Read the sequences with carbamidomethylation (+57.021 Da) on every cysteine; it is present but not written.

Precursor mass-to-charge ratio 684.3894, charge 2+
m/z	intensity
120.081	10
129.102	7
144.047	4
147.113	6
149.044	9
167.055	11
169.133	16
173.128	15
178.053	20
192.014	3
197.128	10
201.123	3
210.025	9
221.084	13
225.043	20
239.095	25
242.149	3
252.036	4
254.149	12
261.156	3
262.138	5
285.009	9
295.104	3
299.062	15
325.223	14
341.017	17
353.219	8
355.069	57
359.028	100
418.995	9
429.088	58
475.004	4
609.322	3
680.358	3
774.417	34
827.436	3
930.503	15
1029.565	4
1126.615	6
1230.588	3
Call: AGLPVGVPAMTLNK
Probability: 0.90
Chemical formula: C61H106N16O17S | Theoretical neutral mass: 1366.7643 Da | Error: -0.0 ppm | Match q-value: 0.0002 | Residues the ladder does not order: A1-L3, G6-V7, P8-L12
Peak identities:
120.081	10	?
129.102	7	y1-H2O
144.047	4	?
147.113	6	y1
149.044	9	?
167.055	11	?
169.133	16	?
173.128	15	?
178.053	20	?
192.014	3	?
197.128	10	?
201.123	3	?
210.025	9	?
221.084	13	?
225.043	20	?
239.095	25	?
242.149	3	b3
252.036	4	?
254.149	12	?
261.156	3	y2
262.138	5	?
285.009	9	?
295.104	3	?
299.062	15	?
325.223	14	?
341.017	17	?
353.219	8	?
355.069	57	?
359.028	100	?
418.995	9	?
429.088	58	?
475.004	4	?
609.322	3	?
680.358	3	?
774.417	34	y7
827.436	3	?
930.503	15	y9
1029.565	4	y10
1126.615	6	y11
1230.588	3	?

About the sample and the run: Protease for the digest: trypsin. The data come from Orbitrap Fusion. Multiply charged fragments may be listed at their singly charged m/z, since the data were charge-deconvoluted.